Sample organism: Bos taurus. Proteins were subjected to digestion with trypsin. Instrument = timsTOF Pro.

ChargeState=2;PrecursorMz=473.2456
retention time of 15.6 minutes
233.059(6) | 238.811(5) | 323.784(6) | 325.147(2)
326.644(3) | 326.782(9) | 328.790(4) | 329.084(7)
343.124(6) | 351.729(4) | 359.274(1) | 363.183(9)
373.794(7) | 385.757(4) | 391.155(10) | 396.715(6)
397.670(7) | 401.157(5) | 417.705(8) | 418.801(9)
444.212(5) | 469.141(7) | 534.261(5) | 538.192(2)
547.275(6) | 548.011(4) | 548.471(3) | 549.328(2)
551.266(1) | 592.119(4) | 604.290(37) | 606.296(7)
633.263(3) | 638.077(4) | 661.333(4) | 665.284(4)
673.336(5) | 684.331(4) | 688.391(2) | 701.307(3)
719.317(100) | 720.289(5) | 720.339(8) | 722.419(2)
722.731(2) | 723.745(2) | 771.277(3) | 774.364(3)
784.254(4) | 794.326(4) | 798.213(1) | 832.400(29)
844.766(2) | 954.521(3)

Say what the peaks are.
y3	363.183
y5	547.275
y6	604.290
y7-H2O	701.307
y7	719.317
y8	832.400

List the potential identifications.
LLDGPSTDK, 99%

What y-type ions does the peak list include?
y3, y5, y6, y7 and y8.

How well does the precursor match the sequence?
The mass error is -5.1 ppm, as the calculated m/z is 473.2480.